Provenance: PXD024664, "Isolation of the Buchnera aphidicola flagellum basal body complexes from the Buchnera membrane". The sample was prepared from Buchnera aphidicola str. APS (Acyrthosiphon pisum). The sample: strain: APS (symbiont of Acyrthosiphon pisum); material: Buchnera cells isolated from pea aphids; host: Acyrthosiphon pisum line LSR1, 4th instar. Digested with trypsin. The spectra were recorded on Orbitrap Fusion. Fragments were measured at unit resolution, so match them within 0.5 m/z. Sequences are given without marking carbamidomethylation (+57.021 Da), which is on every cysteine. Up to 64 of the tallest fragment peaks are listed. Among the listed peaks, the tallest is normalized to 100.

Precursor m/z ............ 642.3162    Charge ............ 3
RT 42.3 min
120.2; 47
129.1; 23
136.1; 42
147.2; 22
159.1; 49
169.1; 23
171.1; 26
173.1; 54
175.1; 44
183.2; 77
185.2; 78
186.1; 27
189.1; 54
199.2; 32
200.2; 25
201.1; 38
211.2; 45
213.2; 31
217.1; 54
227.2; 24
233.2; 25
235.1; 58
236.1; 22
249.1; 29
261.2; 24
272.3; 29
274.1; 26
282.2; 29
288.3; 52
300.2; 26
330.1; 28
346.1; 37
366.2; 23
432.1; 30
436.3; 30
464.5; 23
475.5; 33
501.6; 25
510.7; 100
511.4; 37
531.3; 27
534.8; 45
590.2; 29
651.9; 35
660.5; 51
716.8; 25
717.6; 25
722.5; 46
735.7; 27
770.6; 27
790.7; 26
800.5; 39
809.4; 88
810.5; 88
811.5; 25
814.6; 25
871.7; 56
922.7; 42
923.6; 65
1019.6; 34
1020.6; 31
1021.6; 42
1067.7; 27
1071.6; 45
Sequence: SEEFIQM[+15.9949]ALEAEKDLR, 99%
Share of listed intensity explained: 18% | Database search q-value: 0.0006 | Source protein: Phosphoserine aminotransferase (serC, P57397) | Precursor neutral mass: 1923.927 Da
Assigned peaks:
120.2; 47 = imm. F
129.1; 23 = unknown
136.1; 42 = unknown
147.2; 22 = unknown
159.1; 49 = unknown
169.1; 23 = unknown
171.1; 26 = unknown
173.1; 54 = unknown
175.1; 44 = y1
183.2; 77 = unknown
185.2; 78 = unknown
186.1; 27 = unknown
189.1; 54 = a2
199.2; 32 = unknown
200.2; 25 = unknown
201.1; 38 = unknown
211.2; 45 = unknown
213.2; 31 = unknown
217.1; 54 = b2
227.2; 24 = unknown
233.2; 25 = unknown
235.1; 58 = unknown
236.1; 22 = unknown
249.1; 29 = unknown
261.2; 24 = unknown
272.3; 29 = unknown
274.1; 26 = unknown
282.2; 29 = unknown
288.3; 52 = y2
300.2; 26 = unknown
330.1; 28 = unknown
346.1; 37 = b3
366.2; 23 = y6^2
432.1; 30 = unknown
436.3; 30 = unknown
464.5; 23 = unknown
475.5; 33 = unknown
501.6; 25 = unknown
510.7; 100 = unknown
511.4; 37 = unknown
531.3; 27 = y4
534.8; 45 = unknown
590.2; 29 = unknown
651.9; 35 = unknown
660.5; 51 = y5 or y11^2
716.8; 25 = y12^2
717.6; 25 = unknown
722.5; 46 = unknown
735.7; 27 = unknown
770.6; 27 = unknown
790.7; 26 = y13^2
800.5; 39 = unknown
809.4; 88 = unknown
810.5; 88 = unknown
811.5; 25 = unknown
814.6; 25 = unknown
871.7; 56 = unknown
922.7; 42 = unknown
923.6; 65 = unknown
1019.6; 34 = unknown
1020.6; 31 = unknown
1021.6; 42 = unknown
1067.7; 27 = unknown
1071.6; 45 = unknown